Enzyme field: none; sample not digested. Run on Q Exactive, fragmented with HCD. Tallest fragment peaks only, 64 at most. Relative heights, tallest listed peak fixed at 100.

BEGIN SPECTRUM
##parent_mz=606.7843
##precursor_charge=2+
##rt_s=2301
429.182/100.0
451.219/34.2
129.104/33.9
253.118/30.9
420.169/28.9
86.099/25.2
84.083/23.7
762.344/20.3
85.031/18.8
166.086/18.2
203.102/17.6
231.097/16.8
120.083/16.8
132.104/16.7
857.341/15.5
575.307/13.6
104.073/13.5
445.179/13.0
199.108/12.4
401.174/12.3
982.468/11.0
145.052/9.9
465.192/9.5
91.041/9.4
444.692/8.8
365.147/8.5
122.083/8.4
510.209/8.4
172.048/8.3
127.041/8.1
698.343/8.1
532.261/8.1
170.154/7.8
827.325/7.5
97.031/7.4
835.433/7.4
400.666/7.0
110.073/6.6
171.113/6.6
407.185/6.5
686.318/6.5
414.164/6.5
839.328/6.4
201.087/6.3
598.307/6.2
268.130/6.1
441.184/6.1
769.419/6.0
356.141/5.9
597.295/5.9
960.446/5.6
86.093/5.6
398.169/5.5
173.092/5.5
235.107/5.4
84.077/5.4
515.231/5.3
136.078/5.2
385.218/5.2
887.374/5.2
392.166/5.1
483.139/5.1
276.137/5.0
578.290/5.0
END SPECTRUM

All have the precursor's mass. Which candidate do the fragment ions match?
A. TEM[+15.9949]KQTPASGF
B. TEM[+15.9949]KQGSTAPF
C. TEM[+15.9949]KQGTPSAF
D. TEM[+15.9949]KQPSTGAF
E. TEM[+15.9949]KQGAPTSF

TEM[+15.9949]KQGAPTSF, choice E. Counting the matched b and y ions gives 4 for A, 4 for B, 4 for C, 4 for D and 8 for E.

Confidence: 99%
Peak labels:
120.08	Imm-F
166.09	y1+
203.10	a2+
231.10	b2+
235.11	y2-H2O+
253.12	y2+
385.22	internal-KQGA
451.22	y4+
698.34	b7-CH4SO+
762.34	b7+
835.43	y8+
960.45	b9+
982.47	y9+